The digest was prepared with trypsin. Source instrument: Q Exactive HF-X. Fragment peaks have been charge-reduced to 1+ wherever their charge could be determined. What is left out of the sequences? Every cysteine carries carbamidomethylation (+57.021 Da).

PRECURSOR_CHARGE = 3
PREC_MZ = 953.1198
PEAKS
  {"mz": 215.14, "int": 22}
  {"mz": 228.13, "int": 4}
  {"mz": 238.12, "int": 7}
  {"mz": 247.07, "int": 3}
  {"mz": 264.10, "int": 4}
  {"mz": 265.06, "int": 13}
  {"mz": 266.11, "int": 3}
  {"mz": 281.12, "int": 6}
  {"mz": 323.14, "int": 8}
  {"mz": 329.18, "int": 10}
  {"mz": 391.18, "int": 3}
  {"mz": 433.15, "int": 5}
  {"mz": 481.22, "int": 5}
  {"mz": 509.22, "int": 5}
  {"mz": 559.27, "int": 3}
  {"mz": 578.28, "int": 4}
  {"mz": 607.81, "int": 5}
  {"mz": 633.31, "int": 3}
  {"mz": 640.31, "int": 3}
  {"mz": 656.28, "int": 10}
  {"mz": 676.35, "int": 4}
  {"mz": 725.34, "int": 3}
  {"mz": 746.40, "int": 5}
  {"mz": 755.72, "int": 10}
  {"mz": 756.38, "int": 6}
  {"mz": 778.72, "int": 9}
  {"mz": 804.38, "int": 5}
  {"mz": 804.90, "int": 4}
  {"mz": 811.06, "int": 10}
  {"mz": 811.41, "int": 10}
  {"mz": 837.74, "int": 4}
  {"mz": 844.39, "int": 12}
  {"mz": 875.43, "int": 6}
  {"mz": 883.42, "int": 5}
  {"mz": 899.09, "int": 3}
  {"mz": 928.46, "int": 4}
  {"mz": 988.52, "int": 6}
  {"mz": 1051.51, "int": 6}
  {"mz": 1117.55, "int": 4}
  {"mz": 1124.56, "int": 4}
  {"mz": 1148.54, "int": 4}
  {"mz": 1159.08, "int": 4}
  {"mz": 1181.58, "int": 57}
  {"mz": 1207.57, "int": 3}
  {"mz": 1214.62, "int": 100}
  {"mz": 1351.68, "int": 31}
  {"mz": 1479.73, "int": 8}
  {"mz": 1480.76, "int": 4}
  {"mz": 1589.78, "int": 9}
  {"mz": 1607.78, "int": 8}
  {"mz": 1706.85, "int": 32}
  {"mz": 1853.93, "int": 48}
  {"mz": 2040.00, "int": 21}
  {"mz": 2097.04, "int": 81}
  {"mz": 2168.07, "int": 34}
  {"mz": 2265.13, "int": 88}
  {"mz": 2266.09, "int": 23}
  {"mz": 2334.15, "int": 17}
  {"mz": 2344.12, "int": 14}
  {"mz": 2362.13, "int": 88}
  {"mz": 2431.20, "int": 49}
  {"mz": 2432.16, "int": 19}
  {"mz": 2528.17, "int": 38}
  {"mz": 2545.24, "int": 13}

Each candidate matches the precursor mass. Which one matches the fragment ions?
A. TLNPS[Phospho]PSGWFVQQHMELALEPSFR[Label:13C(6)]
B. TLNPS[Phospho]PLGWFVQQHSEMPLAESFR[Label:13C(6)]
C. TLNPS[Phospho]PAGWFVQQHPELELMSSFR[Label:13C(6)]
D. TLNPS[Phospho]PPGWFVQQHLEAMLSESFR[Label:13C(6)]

TLNPS[Phospho]PAGWFVQQHPELELMSSFR[Label:13C(6)] (C). Match counts for b and y ions: 5 for A, 5 for B, 20 for C and 6 for D.

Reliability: 0.99
Fragment ions:
633.31,y5
746.40,y6
875.43,y7
988.52,y8
1117.55,y9
1214.62,y10
607.81,y10^2
1351.68,y11
676.35,y11^2
1479.73,y12
1607.78,y13
1706.85,y14
1853.93,y15
2040.00,y16
2097.04,y17
2168.07,y18
2265.13,y19
2432.16,y20
215.14,b2
329.18,b3
1589.78,y13-H2O
1124.56,y19-NH3^2
2334.15,y20-H3PO4
1207.57,y20-H2O^2
2431.20,y21-H3PO4
2545.24,y22-H3PO4
228.13,LN internal
265.06,PS[Phospho] internal
391.18,GWF internal
433.15,PS[Phospho]PA internal
559.27,PAGWF internal